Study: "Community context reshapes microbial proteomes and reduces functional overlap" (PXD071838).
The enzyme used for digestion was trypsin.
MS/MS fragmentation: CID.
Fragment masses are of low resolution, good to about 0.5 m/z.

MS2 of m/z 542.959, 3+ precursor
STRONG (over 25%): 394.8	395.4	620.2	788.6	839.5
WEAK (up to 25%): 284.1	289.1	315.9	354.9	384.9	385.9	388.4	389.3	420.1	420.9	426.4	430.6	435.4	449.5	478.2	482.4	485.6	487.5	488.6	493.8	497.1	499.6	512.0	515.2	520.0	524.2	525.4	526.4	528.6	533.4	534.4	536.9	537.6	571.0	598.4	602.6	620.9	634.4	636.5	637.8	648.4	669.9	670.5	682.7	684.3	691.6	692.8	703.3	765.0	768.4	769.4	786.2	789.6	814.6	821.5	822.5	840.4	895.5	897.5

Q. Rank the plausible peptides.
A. TPVQVNEAPGFVVNR
Reliability: secure, 99%
Other contenders: none found

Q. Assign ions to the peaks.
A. y2 (289.1), b7++ (384.9), y3 (388.4), y3 M+1 (389.3), y7++ (394.8), b4 (426.4), y4 (487.5), y4 M+1 (488.6), b11++ (571.0), b12++ (620.2), y5 (634.4), b13++ (669.9), y6 (691.6), b7 (768.4), b7 M+1 (769.4), y7 (788.6), y7 M+1 (789.6), b8 (839.5), b8 M+1 (840.4)

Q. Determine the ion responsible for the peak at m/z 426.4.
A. mz=426.4; ion=b4; description=the first 4 residues (TPVQ), charge 1+

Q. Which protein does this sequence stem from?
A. 3-hydroxybutyryl-CoA dehydrogenase (SAMN02745229_03521, A0A1M6DHA0, Butyrivibrio fibrisolvens), residues 175 to 189.

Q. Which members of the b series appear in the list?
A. b4, b7, b8, b11, b12 and b13.